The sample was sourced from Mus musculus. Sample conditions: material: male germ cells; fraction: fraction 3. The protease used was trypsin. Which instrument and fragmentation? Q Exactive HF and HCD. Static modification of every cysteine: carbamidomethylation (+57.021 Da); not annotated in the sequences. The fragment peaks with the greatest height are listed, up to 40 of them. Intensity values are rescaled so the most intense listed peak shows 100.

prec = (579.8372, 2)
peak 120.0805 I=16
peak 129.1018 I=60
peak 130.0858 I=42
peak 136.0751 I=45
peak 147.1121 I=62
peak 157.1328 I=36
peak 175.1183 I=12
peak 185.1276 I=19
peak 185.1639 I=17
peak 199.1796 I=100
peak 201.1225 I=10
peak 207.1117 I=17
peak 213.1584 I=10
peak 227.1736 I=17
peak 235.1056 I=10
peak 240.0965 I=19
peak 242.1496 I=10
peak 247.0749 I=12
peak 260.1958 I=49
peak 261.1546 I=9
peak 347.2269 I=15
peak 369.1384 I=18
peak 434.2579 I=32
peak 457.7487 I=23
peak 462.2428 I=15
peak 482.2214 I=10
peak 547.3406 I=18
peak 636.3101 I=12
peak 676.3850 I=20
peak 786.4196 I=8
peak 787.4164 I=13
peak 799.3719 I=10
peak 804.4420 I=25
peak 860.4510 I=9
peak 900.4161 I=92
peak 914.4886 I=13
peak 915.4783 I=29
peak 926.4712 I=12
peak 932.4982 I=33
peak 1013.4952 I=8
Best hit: LIQQELSSLK, 0.99
Calculated monoisotopic mass: 1157.6656 Da
Mass error: -5.0 ppm
Bonds covered: 8 of 9
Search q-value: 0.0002
From protein: AP-4 complex subunit epsilon-1 (Ap4e1, Q80V94)
Position in protein: 54-63
Organism: Mus musculus
Observed mass: 1157.660 Da
Residues the ladder does not order: none
Peaks accounted for: 129.1018: y1-H2O | 130.0858: y1-NH3 | 147.1121: y1 | 199.1796: a2 | 201.1225: int. LS | 227.1736: b2 | 242.1496: int. IQ | 260.1958: y2 | 347.2269: y3 | 434.2579: y4 | 457.7487: y8-H2O^2 | 547.3406: y5 | 676.3850: y6 | 787.4164: y7-NH3 | 804.4420: y7 | 914.4886: y8-H2O | 915.4783: y8-NH3 | 932.4982: y8